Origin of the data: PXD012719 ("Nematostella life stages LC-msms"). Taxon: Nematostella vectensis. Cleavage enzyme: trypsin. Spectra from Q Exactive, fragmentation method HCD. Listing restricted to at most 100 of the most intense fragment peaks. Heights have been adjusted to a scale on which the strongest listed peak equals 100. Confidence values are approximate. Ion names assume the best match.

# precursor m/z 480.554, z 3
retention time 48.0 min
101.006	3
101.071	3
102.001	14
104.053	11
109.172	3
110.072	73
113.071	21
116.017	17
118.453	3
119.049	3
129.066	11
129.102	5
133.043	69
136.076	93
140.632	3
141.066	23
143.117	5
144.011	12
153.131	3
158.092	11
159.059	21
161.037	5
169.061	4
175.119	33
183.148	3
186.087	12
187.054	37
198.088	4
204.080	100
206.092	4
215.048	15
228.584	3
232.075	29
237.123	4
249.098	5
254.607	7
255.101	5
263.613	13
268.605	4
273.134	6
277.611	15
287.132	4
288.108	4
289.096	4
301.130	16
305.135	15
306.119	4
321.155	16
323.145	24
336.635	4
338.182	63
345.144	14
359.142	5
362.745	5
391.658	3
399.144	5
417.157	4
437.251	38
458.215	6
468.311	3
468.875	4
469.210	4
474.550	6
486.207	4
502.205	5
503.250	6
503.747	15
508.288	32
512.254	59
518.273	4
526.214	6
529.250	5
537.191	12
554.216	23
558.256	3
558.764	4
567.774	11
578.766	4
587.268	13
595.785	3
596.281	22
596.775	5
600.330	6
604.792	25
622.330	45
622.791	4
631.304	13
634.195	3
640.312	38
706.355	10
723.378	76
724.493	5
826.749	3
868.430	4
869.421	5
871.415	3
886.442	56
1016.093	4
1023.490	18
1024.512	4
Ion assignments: 101.07 (imm. Q), 110.07 (imm. H), 129.07 (int(AG)), 133.04 (a1), 136.08 (imm. Y), 158.09 (y1-NH3), 175.12 (y1), 186.09 (int(GQ)), 204.08 (a2), 232.08 (b2), 268.61 (b5-H2O^2), 273.13 (int(HY-CO)), 277.61 (b5^2), 287.13 (int(TNA)), 289.10 (b3), 301.13 (int(HY)), 321.16 (y2-NH3), 323.15 (int(GQH)), 338.18 (y2), 359.14 (b6^2), 399.14 (b4-H2O), 417.16 (b4), 437.25 (y3), 474.55 (precursor-H2O^3), 486.21 (int(GQHY)), 502.21 (b9^2), 503.25 (y8-H2O^2), 508.29 (y4), 512.25 (y8^2), 537.19 (b5-NH3), 554.22 (b5), 567.77 (y9-NH3^2), 595.79 (y10-H2O^2), 596.28 (y10-NH3^2), 604.79 (y10^2), 622.33 (y5), 631.30 (y11-H2O^2), 640.31 (y11^2), 706.36 (y6-NH3), 723.38 (y6), 868.43 (y7-H2O), 869.42 (y7-NH3), 886.44 (y7), 1023.49 (y8)
Rank 1: C(cam)AGQHYTNAVYR - 99%
Mods: carbamidomethylation on C1; Chemical formula: C61H90N20O19S; Monoisotopic mass: 1438.6412 Da; Explained intensity: 73%; Bond coverage: 11 of 11; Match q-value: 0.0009; Protein: Uncharacterized protein (NEMVEDRAFT_v1g243529, A7S8B2); Position in protein: 311-322; Observed mass: 1438.640 Da; Peptide ends: one end was not made by the enzyme; Order taken from the database: none